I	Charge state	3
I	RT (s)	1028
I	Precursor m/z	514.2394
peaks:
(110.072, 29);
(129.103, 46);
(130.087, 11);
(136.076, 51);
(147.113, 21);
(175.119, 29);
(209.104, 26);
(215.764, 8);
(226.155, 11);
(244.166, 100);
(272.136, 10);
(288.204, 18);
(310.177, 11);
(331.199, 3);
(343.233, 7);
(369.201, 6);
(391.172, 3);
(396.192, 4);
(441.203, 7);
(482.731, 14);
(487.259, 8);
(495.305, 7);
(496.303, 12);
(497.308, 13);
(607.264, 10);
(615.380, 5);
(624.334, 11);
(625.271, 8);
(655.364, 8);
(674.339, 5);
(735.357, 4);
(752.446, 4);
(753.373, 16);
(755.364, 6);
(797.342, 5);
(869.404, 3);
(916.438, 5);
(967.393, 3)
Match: AHSGGNTYEGKEYK
How sure: good
Precursor error: +0.6 ppm
Matched intensity: 45%
Cleavages seen: 6 of 13
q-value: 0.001
Source protein: Paternally-expressed gene 3 protein (Peg3, Q3URU2)
Location: 704-717
Observed mass: 1539.696 Da
Order taken from the database: A1-H2, S3-T7, G10-E12
Marked peaks: 147.113 y1, 310.177 y2, 624.334 y5, 753.373 y6, 916.438 y7, 209.104 b2, 625.271 b7, 129.103 y1-H2O, 130.087 y1-NH3, 735.357 y6-H2O, 607.264 b7-H2O, 110.072 imm H, 136.076 imm Y

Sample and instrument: The sample analysed here came from Mus musculus. Sample conditions: material: nuclear extract; extract: GFP-trap immunoprecipitate. Proteins were digested with trypsin. How were the spectra acquired? On Q Exactive HF-X, using HCD.